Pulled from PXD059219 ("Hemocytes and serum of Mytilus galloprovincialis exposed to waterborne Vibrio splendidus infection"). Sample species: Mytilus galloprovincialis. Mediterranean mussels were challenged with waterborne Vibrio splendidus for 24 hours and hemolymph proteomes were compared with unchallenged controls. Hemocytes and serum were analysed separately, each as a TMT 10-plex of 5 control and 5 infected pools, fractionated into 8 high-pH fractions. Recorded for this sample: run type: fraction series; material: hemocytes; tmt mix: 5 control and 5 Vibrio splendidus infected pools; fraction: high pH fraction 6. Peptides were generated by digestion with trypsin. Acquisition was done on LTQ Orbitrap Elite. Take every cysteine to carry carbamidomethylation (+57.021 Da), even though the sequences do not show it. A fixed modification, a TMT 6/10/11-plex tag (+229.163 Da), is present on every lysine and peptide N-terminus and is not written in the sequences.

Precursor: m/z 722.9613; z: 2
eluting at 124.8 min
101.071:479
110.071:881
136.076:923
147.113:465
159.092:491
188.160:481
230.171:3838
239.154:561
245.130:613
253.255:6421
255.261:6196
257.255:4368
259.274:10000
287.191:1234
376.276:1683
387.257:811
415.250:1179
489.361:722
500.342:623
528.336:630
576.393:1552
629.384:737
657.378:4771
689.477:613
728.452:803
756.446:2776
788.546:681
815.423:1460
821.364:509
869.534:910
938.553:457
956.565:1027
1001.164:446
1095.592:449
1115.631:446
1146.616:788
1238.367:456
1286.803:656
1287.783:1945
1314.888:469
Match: GQLEVISLK
Conf.: firm
Also possible: none found
PTMs: only the fixed ones
Elemental formula: C60[13C]8H119N13[15N]2O18
Theoretical neutral mass: 1443.9067 Da
Backbone bonds with an ion: 8 of 8
Source protein: Ribosome maturation protein SDO1 (MGAL_10B086083, A0A8B6EAR1)
Taxon: Mytilus galloprovincialis
Neutral mass: 1443.908 Da
Assigned peaks: 101.071: Q immonium | 230.171: cleaved tag | 287.191: b1 | 376.276: y1 | 387.257: a2 | 415.250: b2 | 489.361: y2 | 500.342: a3 | 528.336: b3 | 576.393: y3 | 629.384: a4 | 657.378: b4 | 689.477: y4 | 728.452: a5 | 756.446: b5 | 788.546: y5 | 869.534: b6 | 938.553: b7-H2O | 956.565: b7